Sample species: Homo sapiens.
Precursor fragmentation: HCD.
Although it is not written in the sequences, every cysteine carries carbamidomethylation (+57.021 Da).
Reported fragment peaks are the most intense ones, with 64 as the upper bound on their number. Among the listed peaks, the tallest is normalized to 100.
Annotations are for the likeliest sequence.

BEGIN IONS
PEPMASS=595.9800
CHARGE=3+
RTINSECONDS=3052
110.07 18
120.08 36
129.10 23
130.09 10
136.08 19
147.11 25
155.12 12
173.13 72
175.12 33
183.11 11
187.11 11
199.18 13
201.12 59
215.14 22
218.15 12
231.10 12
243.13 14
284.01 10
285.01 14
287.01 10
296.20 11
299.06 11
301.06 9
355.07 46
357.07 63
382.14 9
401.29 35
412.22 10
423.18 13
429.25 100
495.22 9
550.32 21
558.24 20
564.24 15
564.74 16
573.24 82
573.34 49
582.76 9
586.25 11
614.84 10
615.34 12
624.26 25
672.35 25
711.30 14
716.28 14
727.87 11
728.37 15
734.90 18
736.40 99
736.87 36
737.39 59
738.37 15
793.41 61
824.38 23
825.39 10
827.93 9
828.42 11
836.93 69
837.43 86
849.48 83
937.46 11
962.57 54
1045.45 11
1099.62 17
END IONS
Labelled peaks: 175.12 y1, 401.29 y3, 573.34 y5, 736.40 y6, 849.48 y7, 962.57 y8, 1099.62 y9, 550.32 y9^2, 614.84 y10^2, 672.35 y11^2, 736.87 y12^2, 793.41 y13^2, 836.93 y14^2, 201.12 b2, 824.38 b7, 937.46 b8, 727.87 y12-H2O^2, 827.93 y14-H2O^2, 828.42 y14-NH3^2, 183.11 b2-H2O, 296.20 b3-H2O, 173.13 a2, 215.14 internal LE-CO, 243.13 internal LE, 382.14 internal DEH, 495.22 internal DEHL, 110.07 imm(H), 136.08 imm(Y), 615.34 y10^2 13C, 728.37 y12-H2O^2 13C, 837.43 y14^2 13C
Leading candidate: LSLEDEHLLYGDIIR
Confidence in the match: probable
Modifications: none
Formula: C80H128N20O26
Intensity explained: 57%
Bonds covered: 12 of 14
Species: Homo sapiens
Order not fixed by the main ion series: G11-D12